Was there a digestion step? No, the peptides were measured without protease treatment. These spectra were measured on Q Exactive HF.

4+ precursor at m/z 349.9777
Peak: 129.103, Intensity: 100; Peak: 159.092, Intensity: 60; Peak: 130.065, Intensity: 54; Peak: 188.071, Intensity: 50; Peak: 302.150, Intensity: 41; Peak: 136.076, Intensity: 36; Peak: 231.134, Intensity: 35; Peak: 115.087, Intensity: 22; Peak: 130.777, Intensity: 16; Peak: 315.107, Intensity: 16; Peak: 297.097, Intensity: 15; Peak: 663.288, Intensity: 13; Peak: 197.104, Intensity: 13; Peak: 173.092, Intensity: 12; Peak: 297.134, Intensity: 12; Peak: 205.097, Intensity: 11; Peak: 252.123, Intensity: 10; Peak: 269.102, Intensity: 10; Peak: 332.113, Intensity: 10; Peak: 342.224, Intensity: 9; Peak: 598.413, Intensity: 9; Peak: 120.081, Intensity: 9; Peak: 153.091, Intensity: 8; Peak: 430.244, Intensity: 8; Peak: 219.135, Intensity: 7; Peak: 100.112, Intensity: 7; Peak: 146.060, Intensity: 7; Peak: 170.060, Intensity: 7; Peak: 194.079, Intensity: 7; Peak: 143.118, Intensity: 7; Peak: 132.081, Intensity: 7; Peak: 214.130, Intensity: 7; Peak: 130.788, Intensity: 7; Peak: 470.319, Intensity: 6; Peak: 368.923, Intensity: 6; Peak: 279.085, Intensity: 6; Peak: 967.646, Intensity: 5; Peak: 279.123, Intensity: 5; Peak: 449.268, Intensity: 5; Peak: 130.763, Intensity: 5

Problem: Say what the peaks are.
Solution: 159.092 = Imm-W, 197.104 = b2-NH3, 205.097 = y1, 214.130 = b2, 302.150 = y2, 342.224 = b3, 430.244 = y3, 470.319 = b4, 598.413 = b5, 967.646 = b8

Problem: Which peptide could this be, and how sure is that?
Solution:
1. GRKKKKQLKPW	confident

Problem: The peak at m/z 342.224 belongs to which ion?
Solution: The peak at m/z 342.224 is b3: the first 3 residues (GRK), charge 1+.

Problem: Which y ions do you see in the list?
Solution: y1, y2 and y3.

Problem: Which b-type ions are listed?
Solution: b2, b3, b4, b5 and b8.